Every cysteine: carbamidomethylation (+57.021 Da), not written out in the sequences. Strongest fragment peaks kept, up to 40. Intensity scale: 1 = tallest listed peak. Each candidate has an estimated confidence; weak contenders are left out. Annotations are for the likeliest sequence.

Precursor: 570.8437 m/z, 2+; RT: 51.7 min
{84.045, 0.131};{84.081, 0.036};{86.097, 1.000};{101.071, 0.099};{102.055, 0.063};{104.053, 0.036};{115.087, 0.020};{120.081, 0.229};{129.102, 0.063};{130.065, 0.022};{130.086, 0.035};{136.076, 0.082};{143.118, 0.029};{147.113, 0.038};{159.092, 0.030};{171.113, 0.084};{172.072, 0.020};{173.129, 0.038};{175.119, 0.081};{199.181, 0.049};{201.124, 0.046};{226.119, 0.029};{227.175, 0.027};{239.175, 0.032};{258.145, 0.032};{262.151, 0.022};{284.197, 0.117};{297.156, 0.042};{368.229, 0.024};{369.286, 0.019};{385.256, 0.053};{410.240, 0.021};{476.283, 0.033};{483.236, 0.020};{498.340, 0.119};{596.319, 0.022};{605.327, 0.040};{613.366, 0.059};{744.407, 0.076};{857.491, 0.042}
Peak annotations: 86.097 -> imm(L/I); 104.053 -> imm(M); 143.118 -> a2; 171.113 -> b2; 175.119 -> y1; 199.181 -> internal LL-CO; 227.175 -> internal LL; 284.197 -> b3; 368.229 -> y3-NH3; 385.256 -> y3; 498.340 -> y4; 613.366 -> y5; 744.407 -> y6; 857.491 -> y7
Peptide call: IGLLMDIPLR
Reliability: 99%
Lower-ranked matches: n/a
Modifications: none; Chemical formula: C52H93N13O13S; Mass error: -0.7 ppm; Intensity explained: 59%; Backbone bonds with an ion: 7 of 9; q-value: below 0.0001; Protein: DNA-directed RNA polymerase subunit beta' (rpoC, B6ENR2); Position in protein: 124-133; Neutral mass: 1139.673 Da; Order not shown by the fragments: I1-G2, P8-L9

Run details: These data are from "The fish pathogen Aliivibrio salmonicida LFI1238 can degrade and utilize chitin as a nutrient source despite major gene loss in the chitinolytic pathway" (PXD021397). The sample was obtained from Aliivibrio salmonicida LFI1238. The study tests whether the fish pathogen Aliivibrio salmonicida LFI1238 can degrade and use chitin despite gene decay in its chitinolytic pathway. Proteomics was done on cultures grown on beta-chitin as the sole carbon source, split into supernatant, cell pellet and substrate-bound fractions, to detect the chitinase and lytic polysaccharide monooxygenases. Sample conditions: strain: LFI1238; medium: minimal medium with 1% beta-chitin as sole carbon source; time: mid-exponential phase. Digestion was done with trypsin. Run on Q Exactive, fragmented with HCD.